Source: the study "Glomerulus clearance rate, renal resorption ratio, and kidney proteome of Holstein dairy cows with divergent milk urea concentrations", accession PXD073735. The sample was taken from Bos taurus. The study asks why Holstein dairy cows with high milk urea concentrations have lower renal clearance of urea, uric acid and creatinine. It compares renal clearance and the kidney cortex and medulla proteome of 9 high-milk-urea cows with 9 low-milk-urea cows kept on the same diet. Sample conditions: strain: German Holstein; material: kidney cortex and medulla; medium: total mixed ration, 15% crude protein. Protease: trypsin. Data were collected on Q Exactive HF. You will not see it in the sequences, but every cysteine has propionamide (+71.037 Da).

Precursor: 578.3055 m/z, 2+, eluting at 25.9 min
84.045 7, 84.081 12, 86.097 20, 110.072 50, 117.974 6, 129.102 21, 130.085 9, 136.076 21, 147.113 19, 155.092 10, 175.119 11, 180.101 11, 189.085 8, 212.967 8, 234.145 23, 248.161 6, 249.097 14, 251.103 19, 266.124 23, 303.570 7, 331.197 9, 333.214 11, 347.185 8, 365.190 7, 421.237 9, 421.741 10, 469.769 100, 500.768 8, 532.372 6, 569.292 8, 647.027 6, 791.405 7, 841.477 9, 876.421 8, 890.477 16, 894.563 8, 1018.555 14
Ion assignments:
147.113: y1 +K
234.145: y2 +S
333.214: y3 +V
791.405: y7
890.477: y8 +V
1018.555: y9 +Q
266.124: b2 +HQ
365.190: b3 +V
129.102: y1-H2O
130.085: y1-NH3
500.768: y9-H2O²⁺
249.097: b2-NH3
347.185: b3-H2O
569.292: prec-H2O²⁺
84.045: E-H2O immonium
84.081: K-NH3 immonium
86.097: L/I immonium
110.072: H immonium
Leading candidate: HQVSLEEVSK
Assignment confidence: 99%
Modified residues: none
Monoisotopic mass: 1154.5932 Da
Share of listed intensity explained: 50%
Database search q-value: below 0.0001
Protein: Epiplakin 1 (EPPK1, A0A3Q1LMV9)
Precursor neutral mass: 1154.596 Da
Order not shown by the fragments: S4-E7